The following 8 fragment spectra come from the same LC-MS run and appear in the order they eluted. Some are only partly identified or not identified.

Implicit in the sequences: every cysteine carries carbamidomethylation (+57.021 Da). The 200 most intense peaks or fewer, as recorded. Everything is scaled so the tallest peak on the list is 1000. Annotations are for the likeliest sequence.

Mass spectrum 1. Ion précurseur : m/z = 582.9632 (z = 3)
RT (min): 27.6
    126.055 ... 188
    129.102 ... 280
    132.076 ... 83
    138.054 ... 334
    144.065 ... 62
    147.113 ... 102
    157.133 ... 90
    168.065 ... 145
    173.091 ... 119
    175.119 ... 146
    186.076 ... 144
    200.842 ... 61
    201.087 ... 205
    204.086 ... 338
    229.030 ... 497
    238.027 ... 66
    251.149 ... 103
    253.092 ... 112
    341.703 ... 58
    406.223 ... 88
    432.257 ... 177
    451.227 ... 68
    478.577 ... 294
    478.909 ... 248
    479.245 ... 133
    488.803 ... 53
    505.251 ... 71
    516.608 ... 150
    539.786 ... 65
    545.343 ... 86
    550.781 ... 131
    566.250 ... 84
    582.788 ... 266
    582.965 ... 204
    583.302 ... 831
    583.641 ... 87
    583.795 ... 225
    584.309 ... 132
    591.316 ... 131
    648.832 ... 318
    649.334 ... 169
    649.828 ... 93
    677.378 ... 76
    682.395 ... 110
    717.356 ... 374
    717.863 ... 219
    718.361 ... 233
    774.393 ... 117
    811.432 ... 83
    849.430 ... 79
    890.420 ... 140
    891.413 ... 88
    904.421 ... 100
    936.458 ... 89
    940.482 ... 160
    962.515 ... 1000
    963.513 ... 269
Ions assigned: y1 175.119, y3 432.257, y4 545.343, y5 682.395, y5++ 341.703, y6 811.432, y6++ 406.223, y7 940.482, y9++ 591.316, y10++ 648.832, y11++ 717.356, y11+++ 478.577, b2 201.087, b4 451.227, b5 566.250, b8 936.458, a2 173.091, prec+++ 582.965, y11+++ M+1 478.909, y11+++ M+2 479.245, y10++ M+1 649.334, y11++ M+1 717.863, y11++ M+2 718.361
Candidate sequences:
* AEIHDLQEEHIKER: 0.99
Formula: C74H119N23O26; Explained intensity: 37%; From protein: Kinesin-like protein KIF3B (KIF3B, O15066); Location: 553-566

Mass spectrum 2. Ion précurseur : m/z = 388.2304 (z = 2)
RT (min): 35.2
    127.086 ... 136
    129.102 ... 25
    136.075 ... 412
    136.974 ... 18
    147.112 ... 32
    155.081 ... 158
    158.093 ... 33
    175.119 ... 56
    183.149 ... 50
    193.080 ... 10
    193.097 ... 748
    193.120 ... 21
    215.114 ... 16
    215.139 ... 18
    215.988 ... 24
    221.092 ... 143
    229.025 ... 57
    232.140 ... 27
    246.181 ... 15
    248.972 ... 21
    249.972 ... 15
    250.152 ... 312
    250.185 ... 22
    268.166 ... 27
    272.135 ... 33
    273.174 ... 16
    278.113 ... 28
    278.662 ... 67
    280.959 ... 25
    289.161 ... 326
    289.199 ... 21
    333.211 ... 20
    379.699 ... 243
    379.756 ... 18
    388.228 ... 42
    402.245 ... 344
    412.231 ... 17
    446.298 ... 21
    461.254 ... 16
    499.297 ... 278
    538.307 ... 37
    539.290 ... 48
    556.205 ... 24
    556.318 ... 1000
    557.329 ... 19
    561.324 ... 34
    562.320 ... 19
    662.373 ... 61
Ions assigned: y1 147.112, y2 246.181, y3 333.211, y4 446.298, y5 561.324, y6 662.373, b2 215.139, y1-H2O 129.102, prec++ 388.228
Candidate sequences:
* LTDLSVK: 0.90
Formula: C34H62N8O12; Explained intensity: 5%; From protein: Tyrosine-protein kinase Fyn (FYN, P06241); Location: 253-259
Likely also present: GYGPLGGR, charge 2, m/z 388.70; its peaks: y1 175.119, b2 221.092, y2 232.140, b3 278.113, y3 289.161, y4 402.245, y5 499.297, y6 556.318

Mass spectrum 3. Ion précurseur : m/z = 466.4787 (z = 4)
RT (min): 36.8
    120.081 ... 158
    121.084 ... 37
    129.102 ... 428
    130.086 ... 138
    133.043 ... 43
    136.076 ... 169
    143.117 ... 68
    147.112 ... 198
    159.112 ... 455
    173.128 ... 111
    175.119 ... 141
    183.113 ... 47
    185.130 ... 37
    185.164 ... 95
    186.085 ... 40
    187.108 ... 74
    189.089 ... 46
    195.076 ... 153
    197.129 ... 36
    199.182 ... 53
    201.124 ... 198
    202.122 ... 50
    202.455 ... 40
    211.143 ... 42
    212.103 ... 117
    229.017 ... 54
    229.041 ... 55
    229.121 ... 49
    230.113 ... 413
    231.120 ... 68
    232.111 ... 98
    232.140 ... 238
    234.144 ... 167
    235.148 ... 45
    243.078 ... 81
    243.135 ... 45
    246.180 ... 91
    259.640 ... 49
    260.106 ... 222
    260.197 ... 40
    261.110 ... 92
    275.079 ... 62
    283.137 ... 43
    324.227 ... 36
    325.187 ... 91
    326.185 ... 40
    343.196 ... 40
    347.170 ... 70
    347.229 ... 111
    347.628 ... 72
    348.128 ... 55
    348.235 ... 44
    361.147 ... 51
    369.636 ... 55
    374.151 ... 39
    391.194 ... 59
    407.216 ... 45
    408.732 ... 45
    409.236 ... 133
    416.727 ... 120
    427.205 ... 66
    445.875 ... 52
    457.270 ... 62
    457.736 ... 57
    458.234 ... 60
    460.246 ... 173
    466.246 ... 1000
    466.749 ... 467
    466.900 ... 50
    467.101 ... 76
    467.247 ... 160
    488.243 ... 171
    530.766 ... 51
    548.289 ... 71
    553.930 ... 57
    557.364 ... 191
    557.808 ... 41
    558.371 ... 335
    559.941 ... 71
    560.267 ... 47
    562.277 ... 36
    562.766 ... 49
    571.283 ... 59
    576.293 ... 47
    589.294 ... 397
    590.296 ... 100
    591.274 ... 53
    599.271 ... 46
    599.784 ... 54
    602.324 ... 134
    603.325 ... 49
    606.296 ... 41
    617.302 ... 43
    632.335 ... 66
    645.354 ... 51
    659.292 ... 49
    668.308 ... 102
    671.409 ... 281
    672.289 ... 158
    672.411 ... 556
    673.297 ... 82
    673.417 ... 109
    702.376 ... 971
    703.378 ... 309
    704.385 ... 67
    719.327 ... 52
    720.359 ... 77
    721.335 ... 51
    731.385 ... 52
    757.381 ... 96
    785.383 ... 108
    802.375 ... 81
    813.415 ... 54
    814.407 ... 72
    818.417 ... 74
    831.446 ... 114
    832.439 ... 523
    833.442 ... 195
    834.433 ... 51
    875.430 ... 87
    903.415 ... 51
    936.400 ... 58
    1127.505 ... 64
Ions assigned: y1 175.119, y3 391.194, y4 488.243, y5 617.302, y7 802.375, y8 903.415, y10 1127.505, y11++ 599.784, y12++ 668.308, y12+++ 445.875, b2 187.108, y5-H2O 599.271, y11-NH3++ 591.274, y12-H2O++ 659.292, a2 159.112
Candidate sequences:
* SVDLLHASHTGQEPSER: 0.90
Formula: C77H123N25O29; Explained intensity: 10%; From protein: Ankyrin repeat and sterile alpha motif domain-containing protein 1B (ANKS1B, Q7Z6G8); Location: 1223-1239
Likely also present: VCNPIISK, charge 2, m/z 465.76; its peaks: y1 147.112, y2 234.144, b2 260.106, y3 347.229, b3 374.151, y5 557.364, y6 671.409, y7 831.446

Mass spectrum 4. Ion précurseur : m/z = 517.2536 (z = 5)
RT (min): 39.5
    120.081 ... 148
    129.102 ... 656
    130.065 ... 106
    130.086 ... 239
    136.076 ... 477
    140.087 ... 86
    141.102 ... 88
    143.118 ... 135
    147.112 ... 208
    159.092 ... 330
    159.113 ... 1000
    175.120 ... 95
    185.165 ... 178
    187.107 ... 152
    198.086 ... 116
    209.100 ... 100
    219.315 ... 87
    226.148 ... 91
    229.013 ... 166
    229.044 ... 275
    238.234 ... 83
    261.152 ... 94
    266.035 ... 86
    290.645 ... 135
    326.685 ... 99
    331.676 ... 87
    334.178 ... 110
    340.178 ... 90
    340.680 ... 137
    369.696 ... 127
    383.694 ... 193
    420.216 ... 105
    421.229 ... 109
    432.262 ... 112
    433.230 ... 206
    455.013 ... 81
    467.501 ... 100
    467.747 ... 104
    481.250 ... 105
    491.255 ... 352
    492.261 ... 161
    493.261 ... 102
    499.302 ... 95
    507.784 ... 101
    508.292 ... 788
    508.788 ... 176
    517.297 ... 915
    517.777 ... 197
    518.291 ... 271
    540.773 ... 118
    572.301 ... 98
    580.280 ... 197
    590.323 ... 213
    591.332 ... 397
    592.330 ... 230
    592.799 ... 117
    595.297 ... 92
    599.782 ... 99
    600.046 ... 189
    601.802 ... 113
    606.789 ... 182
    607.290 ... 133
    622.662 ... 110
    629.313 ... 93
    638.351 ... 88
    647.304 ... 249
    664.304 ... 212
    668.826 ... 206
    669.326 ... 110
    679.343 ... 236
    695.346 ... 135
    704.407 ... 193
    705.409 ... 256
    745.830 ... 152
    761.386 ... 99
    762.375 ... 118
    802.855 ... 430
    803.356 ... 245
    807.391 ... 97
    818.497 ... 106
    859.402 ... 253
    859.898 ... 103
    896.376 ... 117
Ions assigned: y1 147.112, y3 432.262, y9++ 606.789, y10++ 664.304, y11++ 745.830, y12++ 802.855, y13++ 859.402, b2 187.107, b6 695.346, b7++ 383.694, b8++ 433.230, b14++ 807.391, y1-H2O 129.102, y1-NH3 130.086, y5-H2O++ 340.680, b9-NH3++ 481.250, a2 159.113, immonium Y 136.076, immonium W 159.092, y9++ M+1 607.290, y12++ M+1 803.356, y13++ M+1 859.898
Candidate sequences:
* SVDKQHAVINYDQDRDEHWVK: 0.99
Formula: C112H168N34O37; Explained intensity: 36%; From protein: Centrosomal protein of 170 kDa protein B (CEP170B, Q9Y4F5); Location: 38-58

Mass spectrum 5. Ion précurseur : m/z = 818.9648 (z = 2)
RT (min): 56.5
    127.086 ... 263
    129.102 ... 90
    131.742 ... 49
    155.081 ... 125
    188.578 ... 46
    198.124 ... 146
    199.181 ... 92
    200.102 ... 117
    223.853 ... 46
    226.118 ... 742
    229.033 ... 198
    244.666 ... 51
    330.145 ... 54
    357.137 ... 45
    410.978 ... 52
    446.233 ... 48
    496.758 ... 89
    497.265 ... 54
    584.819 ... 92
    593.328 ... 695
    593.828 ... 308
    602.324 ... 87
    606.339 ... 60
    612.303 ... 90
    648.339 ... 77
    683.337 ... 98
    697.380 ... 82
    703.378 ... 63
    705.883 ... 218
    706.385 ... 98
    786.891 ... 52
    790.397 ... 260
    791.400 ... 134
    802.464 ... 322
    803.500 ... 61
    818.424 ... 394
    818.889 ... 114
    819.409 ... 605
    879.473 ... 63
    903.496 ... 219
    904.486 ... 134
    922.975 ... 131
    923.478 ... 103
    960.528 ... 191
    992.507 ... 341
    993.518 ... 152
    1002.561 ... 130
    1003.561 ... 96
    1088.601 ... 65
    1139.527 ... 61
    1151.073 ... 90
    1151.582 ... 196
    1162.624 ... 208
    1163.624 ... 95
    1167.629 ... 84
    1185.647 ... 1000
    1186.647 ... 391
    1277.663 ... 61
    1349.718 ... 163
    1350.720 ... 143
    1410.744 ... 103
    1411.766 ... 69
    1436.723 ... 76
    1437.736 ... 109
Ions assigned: y6 606.339, y8 802.464, y9 903.496, y10 960.528, y11 1088.601, y12 1185.647, y12++ 593.328, y14 1410.744, y14++ 705.883, y1-H2O 129.102, y12-H2O 1167.629, y12-NH3++ 584.819, y13-H2O++ 648.339, y14-NH3++ 697.380, a2 199.181, y12++ M+1 593.828, y14++ M+1 706.385, y12 M+1 1186.647
Candidate sequences:
* ILPQPQGTPVSTTVAK: 0.90
Formula: C73H125N19O23; Explained intensity: 39%; From protein: RIMS-binding protein 2 (RIMBP2, O15034); Location: 655-670

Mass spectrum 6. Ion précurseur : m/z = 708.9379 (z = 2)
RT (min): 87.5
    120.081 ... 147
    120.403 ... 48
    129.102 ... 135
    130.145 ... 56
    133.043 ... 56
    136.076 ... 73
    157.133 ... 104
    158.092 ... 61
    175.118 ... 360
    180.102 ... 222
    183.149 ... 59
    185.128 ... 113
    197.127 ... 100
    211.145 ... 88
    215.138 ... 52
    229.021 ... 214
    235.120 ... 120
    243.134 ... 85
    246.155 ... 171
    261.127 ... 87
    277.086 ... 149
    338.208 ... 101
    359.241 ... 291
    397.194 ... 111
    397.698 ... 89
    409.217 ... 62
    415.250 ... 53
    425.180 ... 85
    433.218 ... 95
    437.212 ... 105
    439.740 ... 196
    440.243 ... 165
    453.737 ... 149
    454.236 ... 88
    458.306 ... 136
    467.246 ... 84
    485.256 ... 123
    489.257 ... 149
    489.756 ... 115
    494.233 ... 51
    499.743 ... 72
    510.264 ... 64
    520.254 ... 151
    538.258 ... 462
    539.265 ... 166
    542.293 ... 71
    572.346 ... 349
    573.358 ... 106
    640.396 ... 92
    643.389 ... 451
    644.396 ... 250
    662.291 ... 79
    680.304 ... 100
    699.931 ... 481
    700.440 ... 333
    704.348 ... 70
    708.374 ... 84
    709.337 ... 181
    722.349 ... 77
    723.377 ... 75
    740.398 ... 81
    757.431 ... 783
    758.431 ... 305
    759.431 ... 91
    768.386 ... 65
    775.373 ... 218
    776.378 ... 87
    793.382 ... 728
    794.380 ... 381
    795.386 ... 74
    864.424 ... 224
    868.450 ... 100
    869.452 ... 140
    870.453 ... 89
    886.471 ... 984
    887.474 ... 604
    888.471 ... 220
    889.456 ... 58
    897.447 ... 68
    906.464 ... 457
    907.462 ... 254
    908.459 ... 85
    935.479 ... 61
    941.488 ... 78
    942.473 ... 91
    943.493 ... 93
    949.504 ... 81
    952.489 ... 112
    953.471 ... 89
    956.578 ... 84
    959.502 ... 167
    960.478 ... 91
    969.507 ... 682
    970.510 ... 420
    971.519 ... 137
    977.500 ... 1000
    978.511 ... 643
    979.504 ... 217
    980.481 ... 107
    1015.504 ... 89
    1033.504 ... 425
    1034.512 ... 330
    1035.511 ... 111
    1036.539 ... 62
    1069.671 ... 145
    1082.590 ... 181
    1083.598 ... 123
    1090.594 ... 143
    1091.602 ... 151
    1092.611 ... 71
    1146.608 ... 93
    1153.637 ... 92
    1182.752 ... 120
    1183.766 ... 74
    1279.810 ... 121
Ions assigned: y1 175.118, y8 956.578, y9 1069.671, y10 1182.752, y11 1279.810, y11++ 640.396, b2 235.120, y1-NH3 158.092, prec-H2O++ 699.931
Candidate sequences:
* HPLLVQLQSLIR: 0.90
Formula: C65H113N19O16; Explained intensity: 8%; From protein: Dynein axonemal assembly factor 9 (DNAAF9, Q5TEA3); Location: 900-911

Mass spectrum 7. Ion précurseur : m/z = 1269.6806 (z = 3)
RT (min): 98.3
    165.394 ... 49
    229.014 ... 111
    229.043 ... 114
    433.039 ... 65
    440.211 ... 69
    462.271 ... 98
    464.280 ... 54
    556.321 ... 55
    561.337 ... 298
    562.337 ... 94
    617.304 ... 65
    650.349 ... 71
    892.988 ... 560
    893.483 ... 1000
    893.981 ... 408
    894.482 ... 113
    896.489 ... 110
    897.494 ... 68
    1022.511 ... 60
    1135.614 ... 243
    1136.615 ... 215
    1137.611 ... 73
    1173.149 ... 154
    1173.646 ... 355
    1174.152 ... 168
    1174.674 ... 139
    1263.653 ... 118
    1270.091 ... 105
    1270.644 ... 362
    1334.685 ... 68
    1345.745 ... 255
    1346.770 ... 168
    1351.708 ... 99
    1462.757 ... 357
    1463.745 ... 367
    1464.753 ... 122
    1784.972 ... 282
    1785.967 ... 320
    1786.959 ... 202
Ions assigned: y6 556.321, y10 896.489, y13 1135.614, y15 1345.745, y20 1784.972, y20++ 892.988, y26++ 1173.149, b8 1022.511, b10 1263.653, b11 1334.685, b12 1462.757, int PPPGL 462.271, int PPPGLV 561.337, int PPPGLV M+1 562.337, y20++ M+1 893.483, y20++ M+2 893.981, y20++ M+3 894.482, y10 M+1 897.494, y13 M+1 1136.615, y13 M+2 1137.611, y26++ M+1 1173.646, y26++ M+2 1174.152, y20 M+1 1785.967, y20 M+2 1786.959
Candidate sequences:
* SLWEHQQLLQAQPPPGLVPPSSAPLPAAPATAPAAAAR: 0.60

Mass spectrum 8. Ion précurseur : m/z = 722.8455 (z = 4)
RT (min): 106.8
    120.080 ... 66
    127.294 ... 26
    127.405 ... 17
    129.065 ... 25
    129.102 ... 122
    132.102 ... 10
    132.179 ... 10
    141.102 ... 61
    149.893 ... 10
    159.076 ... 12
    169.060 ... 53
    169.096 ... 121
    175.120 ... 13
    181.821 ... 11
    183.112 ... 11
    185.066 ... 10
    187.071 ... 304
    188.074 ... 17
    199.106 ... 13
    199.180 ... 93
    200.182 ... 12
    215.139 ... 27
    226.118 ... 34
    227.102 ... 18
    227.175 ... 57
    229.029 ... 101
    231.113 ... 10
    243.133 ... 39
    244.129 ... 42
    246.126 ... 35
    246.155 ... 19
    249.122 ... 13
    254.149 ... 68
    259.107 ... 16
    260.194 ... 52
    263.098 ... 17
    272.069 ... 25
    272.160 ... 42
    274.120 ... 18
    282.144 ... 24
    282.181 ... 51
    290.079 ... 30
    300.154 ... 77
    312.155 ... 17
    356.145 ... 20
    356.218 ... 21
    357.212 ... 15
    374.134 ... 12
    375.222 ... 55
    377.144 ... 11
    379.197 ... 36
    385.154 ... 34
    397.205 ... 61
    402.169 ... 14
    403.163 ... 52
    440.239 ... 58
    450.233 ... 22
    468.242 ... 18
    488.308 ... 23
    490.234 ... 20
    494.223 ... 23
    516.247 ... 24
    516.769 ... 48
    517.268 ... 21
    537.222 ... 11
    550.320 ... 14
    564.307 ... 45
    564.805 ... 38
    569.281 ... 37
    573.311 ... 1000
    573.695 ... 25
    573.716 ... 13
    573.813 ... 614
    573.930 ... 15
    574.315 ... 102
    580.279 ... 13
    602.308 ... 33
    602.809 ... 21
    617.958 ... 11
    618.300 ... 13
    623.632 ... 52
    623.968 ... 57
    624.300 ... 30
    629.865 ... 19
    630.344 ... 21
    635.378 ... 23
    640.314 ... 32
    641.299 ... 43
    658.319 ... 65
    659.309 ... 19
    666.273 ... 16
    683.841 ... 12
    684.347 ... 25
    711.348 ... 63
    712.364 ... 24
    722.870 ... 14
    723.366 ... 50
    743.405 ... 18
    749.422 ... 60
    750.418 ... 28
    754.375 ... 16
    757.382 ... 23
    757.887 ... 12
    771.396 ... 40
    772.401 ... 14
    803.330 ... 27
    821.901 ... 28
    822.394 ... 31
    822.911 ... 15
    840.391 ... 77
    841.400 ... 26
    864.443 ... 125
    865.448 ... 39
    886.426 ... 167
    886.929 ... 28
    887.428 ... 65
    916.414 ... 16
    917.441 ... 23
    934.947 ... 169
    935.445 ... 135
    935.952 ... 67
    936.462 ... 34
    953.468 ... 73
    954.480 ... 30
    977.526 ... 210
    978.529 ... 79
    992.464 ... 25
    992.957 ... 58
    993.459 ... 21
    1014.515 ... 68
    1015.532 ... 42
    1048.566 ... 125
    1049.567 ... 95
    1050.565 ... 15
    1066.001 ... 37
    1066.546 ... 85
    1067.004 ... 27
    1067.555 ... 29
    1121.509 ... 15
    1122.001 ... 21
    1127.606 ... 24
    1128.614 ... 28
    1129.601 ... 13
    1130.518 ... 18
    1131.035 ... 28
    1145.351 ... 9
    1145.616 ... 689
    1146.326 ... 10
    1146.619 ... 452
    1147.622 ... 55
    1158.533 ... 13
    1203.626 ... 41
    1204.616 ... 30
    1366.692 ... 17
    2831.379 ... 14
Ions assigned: y1 175.120, y2 246.155, y4 440.239, y5 569.281, y6 640.314, y7 711.348, y8 840.391, y9 953.468, y10 1066.546, y11 1203.626, y11++ 602.308, y12 1366.692, y12++ 683.841, y13++ 757.382, y14++ 821.901, y15++ 886.426, y16++ 934.947, y16+++ 623.632, y17++ 992.464, y18++ 1066.001, y19++ 1130.518, b2 227.175, b3 356.218, b4 516.247, y8-H2O 822.394, y9-H2O++ 468.242, y10-H2O 1048.566, y19-H2O++ 1121.509, a2 199.180, int PEE 356.145, int LEC-H2O 385.154, int LEC 403.163, int PEEFY 666.273, int PEEFYH 803.330, immonium F 120.080, a2 M+1 200.182, y11++ M+1 602.809, y16+++ M+1 623.968, y16+++ M+2 624.300, y13++ M+1 757.887, y8 M+1 841.400, y15++ M+1 886.929, y16++ M+1 935.445, y16++ M+2 935.952, y17++ M+1 992.957, y17++ M+2 993.459, y10-H2O M+1 1049.567, y10-H2O M+2 1050.565, y10 M+1 1067.555, y19-H2O++ M+1 1122.001
Candidate sequences:
* LLECLEFDPEEFYHLLEAAEGHAR: 0.99
Formula: C130H190N32O41S; Explained intensity: 26%; From protein: Microtubule-associated serine/threonine-protein kinase 3 (MAST3, O60307); Location: 282-305

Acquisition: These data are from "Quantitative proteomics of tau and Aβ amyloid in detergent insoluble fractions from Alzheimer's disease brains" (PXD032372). Species sampled: Homo sapiens. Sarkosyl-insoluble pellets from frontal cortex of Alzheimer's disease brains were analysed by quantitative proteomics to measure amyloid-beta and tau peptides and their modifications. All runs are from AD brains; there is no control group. Conditions of this sample: material: frontal cortex; clinical group: Alzheimer's disease. Proteins were cut into peptides with trypsin. The fragmentation method was HCD, and the measurements were made on Orbitrap Eclipse.